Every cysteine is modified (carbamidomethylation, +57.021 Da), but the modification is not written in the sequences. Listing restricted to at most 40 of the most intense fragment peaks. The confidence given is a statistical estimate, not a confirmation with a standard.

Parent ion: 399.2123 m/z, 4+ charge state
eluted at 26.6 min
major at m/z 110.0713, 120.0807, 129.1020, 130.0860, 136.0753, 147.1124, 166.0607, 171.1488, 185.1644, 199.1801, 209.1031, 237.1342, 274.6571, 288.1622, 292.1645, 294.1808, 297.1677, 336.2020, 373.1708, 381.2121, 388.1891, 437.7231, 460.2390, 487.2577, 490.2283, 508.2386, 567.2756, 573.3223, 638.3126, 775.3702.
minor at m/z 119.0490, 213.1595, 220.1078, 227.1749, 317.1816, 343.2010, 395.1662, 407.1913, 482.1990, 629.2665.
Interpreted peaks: [(147.1124, "y1 +K"), (294.1808, "y2 +F"), (381.2121, "y3 +S"), (567.2756, "y5 +GE"), (638.3126, "y6 +A"), (775.3702, "y7 +H"), (388.1891, "y7(2+)"), (437.7231, "y8(2+) +V"), (487.2577, "y9(2+) +V"), (292.1645, "b2 +YK"), (407.1913, "b3 +D"), (508.2386, "b4 +T"), (129.1020, "y1-H2O"), (130.0860, "y1-NH3"), (490.2283, "b4-H2O"), (185.1644, "internal-IV-CO"), (209.1031, "internal-HA"), (213.1595, "internal-IV"), (237.1342, "internal-VH"), (336.2020, "internal-VVH"), (395.1662, "internal-HAGE"), (110.0713, "immonium H"), (120.0807, "immonium F"), (136.0753, "immonium Y")]
Peptide: YKDTIVVHAGESFK (confidence 0.99)
Mods: none; Formula: C73H112N18O22; Backbone bonds with an ion: 11 of 13; Taxon: Homo sapiens; Measured neutral mass: 1592.820 Da; Residues whose order the peaks leave open: Y1-K2, G10-E11

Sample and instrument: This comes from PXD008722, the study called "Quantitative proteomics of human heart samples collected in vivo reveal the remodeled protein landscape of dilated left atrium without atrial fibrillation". Sampled organism(s): Homo sapiens. Tissue homogenized, TCA precipitated, reduced/alkylated, Lys-C/trypsin in-solution digest, C18 SepPak desalting, high-pH reversed-phase prefractionation into 12 fractions; nano-LC C18 1 h gradient, Q Exactive HF, positive ESI, data-dependent Top12 HCD. Sample conditions: material: right atrium biopsy; clinical group: mitral valve regurgitation; fraction: 2. Digestion enzyme: trypsin. Peptide fragmentation: HCD.